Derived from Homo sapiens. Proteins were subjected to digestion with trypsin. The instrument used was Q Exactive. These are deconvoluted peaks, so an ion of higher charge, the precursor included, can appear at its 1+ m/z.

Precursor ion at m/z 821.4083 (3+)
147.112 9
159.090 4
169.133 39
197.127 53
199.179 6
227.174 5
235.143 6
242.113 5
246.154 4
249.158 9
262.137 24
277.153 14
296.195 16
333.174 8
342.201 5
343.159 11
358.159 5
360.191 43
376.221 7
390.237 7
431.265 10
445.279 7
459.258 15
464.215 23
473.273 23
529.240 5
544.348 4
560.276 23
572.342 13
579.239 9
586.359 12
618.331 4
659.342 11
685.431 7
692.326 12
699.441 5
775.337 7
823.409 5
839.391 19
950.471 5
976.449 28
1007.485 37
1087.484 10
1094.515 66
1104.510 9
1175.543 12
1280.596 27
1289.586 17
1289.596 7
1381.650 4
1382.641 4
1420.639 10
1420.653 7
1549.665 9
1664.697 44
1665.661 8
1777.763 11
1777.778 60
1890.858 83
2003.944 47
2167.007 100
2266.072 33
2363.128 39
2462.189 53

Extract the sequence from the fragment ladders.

With a charge of 3+, the precursor at m/z 821.4083 amounts to 2461.203 Da as a neutral molecule.

y series, read from the C-terminus, beginning at water plus a proton (19.018):
y1 147.112: +128.094 = K
y2 262.137: +115.025 = D
y3 333.174: +71.037 = A
y4 464.215: +131.041 = M
y5 579.239: +115.024 = D
y6 692.326: +113.087 = L/I
y7 839.391: +147.065 = F
y8 976.449: +137.058 = H
y9 1104.510: +128.061 = Q
y10 1175.543: +71.033 = A
y11 1289.596: +114.053 = N
y12 1420.639: +131.043 = M
y13 1549.665: +129.026 = E
y14 1664.697: +115.032 = D
y15 1777.778: +113.081 = L/I
y16 1890.858: +113.080 = L/I
y17 2003.944: +113.086 = L/I
y18 2167.007: +163.063 = Y
y19 2266.072: +99.065 = V
y20 2363.128: +97.056 = P
Interval from the last y ion to the full peptide (MH+): 99.08 = V

b ions in order from the N-terminus, measured from a proton (1.007):
b2 197.127: +196.120 = maybe P + V; order not shown
b3 296.195: +99.068 = V
b4 459.258: +163.063 = Y
b5 572.342: +113.084 = L/I
b6 685.431: +113.089 = L/I

Spectrum assigned to VPVYILLDEMNAQHFLDMADK (calc. 2461.202 Da). Caveat: nothing in these steps tells L from I.

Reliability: 99%
Peak assignments: 147.112 [y1] | 169.133 [a2] | 197.127 [b2] | 199.179 [int IL-28] | 227.174 [int IL] | 249.158 [int YI-28] | 262.137 [y2] | 277.153 [int YI] | 296.195 [b3] | 333.174 [y3] | 342.201 [int LLD] | 358.159 [int LDE] | 360.191 [int PVY] | 376.221 [int VYI] | 390.237 [int YIL] | 431.265 [a4] | 459.258 [b4] | 464.215 [y4] | 473.273 [int PVYI] | 544.348 [a5] | 572.342 [b5] | 579.239 [y5] | 586.359 [int PVYIL] | 685.431 [b6] | 692.326 [y6] | 699.441 [int PVYILL] | 775.337 [y13(2+)] | 839.391 [y7] | 976.449 [y8] | 1087.484 [y9-17] | 1104.510 [y9] | 1175.543 [y10] | 1289.596 [y11] | 1420.639 [y12] | 1549.665 [y13] | 1664.697 [y14] | 1777.778 [y15] | 1890.858 [y16] | 2003.944 [y17] | 2167.007 [y18] | 2266.072 [y19] | 2363.128 [y20] | 2462.189 [precursor]